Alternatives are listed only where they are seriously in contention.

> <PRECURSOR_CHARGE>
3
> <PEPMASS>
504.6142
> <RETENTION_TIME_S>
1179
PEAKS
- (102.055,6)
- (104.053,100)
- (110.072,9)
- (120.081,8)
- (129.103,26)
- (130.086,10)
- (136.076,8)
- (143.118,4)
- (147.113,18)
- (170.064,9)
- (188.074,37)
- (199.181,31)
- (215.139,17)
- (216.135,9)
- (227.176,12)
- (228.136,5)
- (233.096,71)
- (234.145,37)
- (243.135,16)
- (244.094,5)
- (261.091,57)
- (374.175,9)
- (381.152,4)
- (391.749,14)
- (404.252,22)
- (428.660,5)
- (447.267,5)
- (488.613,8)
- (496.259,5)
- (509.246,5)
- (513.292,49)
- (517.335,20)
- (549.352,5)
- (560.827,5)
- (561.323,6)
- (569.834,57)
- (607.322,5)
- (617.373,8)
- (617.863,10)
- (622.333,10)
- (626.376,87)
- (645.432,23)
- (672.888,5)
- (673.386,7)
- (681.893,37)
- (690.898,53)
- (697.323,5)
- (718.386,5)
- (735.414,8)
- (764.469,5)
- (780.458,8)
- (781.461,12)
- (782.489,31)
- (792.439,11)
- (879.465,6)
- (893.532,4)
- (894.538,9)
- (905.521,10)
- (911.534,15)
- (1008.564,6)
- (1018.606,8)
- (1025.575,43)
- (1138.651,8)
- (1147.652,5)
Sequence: MELINEHKIGISK
Estimated confidence: 99%
Elemental formula: C66H114N18O20S
Error: +2.0 ppm
Bonds covered: 11 of 12
Protein match: Rubrerythrin (MMP1136, Q6LY55)
Position in protein: 1-13
Measured neutral mass: 1510.821 Da
Residues the ladder does not order: G10-I11
Ions assigned:
y1 +K 147.113
y2 +S 234.145
y4 +GI 404.252
y5 +I 517.335
y6 +K 645.432
y7 +H 782.489
y7++ 391.749
y8 +E 911.534
y9 +N 1025.575
y9++ 513.292
y10 +I 1138.651
y10++ 569.834
y11++ +L 626.376
y12++ +E 690.898
b2 +ME 261.091
b3 +L 374.175
y1-H2O 129.103
y1-NH3 130.086
y2-H2O 216.135
y8-H2O++ 447.267
y10-H2O++ 560.827
y10-NH3++ 561.323
y11-H2O++ 617.373
y11-NH3++ 617.863
y12-H2O++ 681.893
a2 233.096
internal LI-CO 199.181
internal EL-CO 215.139
internal LI 227.176
internal IN 228.136
internal EL 243.135
internal NE 244.094
internal NEH 381.152
internal NEHK 509.246
immonium E 102.055
immonium M 104.053
immonium H 110.072

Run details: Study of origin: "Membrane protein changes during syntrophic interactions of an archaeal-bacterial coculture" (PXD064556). Species in the dataset: Nitratidesulfovibrio vulgaris str. Hildenborough and Methanococcus maripaludis S2. For digestion, trypsin was used. Recorded with HCD fragmentation (instrument: Orbitrap Exploris 480).